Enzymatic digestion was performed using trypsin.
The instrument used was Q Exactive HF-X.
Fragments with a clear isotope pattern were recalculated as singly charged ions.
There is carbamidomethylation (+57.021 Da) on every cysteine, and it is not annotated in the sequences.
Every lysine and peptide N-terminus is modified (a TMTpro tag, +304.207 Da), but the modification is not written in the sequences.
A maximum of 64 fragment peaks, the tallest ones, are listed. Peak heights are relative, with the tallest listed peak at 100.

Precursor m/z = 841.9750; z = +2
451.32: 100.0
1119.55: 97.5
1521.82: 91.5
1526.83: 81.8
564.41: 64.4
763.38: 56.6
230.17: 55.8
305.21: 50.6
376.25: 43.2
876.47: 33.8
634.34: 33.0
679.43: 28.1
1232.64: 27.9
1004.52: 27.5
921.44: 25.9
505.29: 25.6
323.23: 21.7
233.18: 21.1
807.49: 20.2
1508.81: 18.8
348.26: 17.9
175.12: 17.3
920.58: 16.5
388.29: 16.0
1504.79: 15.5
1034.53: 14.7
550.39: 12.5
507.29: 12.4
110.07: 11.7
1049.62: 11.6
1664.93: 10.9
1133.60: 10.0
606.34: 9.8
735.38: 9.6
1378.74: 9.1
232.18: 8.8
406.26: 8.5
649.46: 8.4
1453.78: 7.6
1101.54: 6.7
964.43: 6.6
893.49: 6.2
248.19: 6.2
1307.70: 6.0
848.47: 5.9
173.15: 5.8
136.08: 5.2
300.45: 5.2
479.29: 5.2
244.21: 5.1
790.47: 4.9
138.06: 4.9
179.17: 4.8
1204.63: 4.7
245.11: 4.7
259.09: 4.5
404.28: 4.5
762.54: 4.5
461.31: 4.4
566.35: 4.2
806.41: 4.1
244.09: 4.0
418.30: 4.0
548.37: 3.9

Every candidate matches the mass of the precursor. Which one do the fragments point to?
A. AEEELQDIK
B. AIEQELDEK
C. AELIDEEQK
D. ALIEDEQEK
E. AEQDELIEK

A - AEEELQDIK.

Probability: 99%
Matched peaks: 451.32 -> y1, 564.41 -> y2, 679.43 -> y3, 807.49 -> y4, 920.58 -> y5, 1049.62 -> y6, 1307.70 -> y8, 376.25 -> b1, 505.29 -> b2, 634.34 -> b3, 763.38 -> b4, 876.47 -> b5, 1004.52 -> b6, 1119.55 -> b7, 1232.64 -> b8, 790.47 -> y4-NH3, 1101.54 -> b7-H2O, 348.26 -> a1, 606.34 -> a3, 735.38 -> a4, 848.47 -> a5, 1204.63 -> a8, 244.09 -> QD internal, 259.09 -> EE internal, 305.21 -> intact tag